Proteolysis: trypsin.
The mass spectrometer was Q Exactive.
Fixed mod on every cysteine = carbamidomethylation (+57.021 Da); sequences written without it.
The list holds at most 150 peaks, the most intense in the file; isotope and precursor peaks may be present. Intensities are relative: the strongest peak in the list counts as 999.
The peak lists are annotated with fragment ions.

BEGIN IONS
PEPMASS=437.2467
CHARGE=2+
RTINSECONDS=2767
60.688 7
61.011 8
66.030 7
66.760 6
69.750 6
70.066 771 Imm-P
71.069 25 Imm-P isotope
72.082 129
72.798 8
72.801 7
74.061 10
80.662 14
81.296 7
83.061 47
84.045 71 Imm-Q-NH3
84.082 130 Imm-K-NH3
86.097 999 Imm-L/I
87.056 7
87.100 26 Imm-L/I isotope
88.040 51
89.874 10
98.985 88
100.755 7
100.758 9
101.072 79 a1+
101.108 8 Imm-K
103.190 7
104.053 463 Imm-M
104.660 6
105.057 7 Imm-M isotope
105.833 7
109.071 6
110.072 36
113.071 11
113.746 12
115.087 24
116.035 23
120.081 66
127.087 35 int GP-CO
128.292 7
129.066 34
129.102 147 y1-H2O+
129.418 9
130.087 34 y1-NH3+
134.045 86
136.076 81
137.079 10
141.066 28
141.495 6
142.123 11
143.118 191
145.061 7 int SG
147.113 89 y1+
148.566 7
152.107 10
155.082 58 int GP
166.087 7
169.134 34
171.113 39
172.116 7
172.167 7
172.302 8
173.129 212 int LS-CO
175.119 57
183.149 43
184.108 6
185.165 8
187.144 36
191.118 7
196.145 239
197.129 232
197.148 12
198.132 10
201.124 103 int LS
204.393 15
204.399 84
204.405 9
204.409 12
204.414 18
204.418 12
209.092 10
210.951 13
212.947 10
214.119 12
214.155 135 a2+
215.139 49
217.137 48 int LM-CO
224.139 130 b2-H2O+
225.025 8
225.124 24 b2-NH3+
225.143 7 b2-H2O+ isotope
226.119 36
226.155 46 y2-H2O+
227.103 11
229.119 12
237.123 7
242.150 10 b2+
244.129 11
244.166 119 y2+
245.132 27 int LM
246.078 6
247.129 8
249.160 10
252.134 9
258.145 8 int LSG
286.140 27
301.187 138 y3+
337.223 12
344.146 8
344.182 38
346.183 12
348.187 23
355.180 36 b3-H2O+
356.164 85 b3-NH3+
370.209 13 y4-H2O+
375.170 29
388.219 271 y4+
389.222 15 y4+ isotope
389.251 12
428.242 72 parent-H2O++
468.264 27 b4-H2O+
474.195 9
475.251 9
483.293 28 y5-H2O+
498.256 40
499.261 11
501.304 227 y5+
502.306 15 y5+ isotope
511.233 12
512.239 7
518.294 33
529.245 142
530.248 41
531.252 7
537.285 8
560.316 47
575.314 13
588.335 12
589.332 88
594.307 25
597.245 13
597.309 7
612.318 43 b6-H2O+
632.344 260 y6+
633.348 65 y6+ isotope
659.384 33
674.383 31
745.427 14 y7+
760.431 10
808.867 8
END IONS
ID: QLMLSGPK
ID confidence: firm, 99%
Modified residues: none; Elemental formula: C38H68N10O11S; Cleavages seen: 7 of 7; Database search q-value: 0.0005; Observed mass: 872.479 Da
Probably co-isolated: DKMPGPLD/2 at m/z 436.71, with y1+ 134.045, b2+ 244.129, y2+ 247.129, y3+ 344.182, b3+ 375.170, y5+ 498.256, b5+ 529.245